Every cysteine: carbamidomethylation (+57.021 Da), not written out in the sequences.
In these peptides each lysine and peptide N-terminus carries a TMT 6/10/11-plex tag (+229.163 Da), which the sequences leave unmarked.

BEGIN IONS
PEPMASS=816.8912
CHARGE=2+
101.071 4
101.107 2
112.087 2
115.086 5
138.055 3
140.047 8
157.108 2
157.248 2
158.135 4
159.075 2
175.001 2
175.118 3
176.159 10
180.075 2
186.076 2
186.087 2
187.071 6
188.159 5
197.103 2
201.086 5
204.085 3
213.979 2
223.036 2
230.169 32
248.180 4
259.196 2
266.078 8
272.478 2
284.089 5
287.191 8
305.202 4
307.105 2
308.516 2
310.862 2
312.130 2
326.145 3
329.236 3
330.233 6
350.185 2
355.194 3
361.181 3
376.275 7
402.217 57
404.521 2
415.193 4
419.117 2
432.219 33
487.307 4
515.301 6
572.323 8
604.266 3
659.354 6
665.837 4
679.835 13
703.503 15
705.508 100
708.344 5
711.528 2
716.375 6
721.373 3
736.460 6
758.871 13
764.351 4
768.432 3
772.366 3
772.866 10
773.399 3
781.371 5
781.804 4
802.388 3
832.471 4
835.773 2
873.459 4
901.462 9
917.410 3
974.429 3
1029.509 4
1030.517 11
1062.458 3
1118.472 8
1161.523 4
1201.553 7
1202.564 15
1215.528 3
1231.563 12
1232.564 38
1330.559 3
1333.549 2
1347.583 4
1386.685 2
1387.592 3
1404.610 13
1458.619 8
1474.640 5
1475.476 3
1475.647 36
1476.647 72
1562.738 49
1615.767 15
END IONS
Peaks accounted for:
y4	432.219
y6 +GD	604.266
y9 +GQQ	917.410
y10 +G	974.429
y12 +GS	1118.472
y13 +L	1231.563
b1 +G	287.191
b2 +D	402.217
b3 +L	515.301
b4 +G	572.323
b5 +S	659.354
b6 +G	716.375
b7 +G	773.399
b8 +Q	901.462
b9 +Q	1029.509
b11 +GD	1201.553
b14^2 +RGE	772.366
y2-H2O	201.086
y4-NH3	415.193
a1	259.196
a3	487.307
a8	873.459
imm Q	101.071
imm R-NH3	112.087
tag ion	230.169
Possible sequences: {"GDLGSGGQQGDRGEA": "very high"}
PTMs: only the fixed ones | Formula: C61[13C]4H106N21[15N]O27 | Explained intensity: 28% | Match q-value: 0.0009 | Measured neutral mass: 1631.768 Da | Termini: one end was not made by the enzyme | Stretches of unproven order: G10-D11, R12-E14

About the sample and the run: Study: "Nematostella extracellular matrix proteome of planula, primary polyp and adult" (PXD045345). This sample is of Nematostella vectensis origin. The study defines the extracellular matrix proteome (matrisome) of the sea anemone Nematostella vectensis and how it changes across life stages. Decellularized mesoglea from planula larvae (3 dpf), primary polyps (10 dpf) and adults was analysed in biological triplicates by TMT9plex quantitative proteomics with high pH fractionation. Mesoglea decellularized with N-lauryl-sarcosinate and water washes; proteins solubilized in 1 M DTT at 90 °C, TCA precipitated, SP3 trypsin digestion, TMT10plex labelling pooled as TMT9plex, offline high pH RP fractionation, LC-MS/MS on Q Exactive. Sample details: material: decellularized mesoglea (extracellular matrix). Protease: trypsin. Spectra from Q Exactive.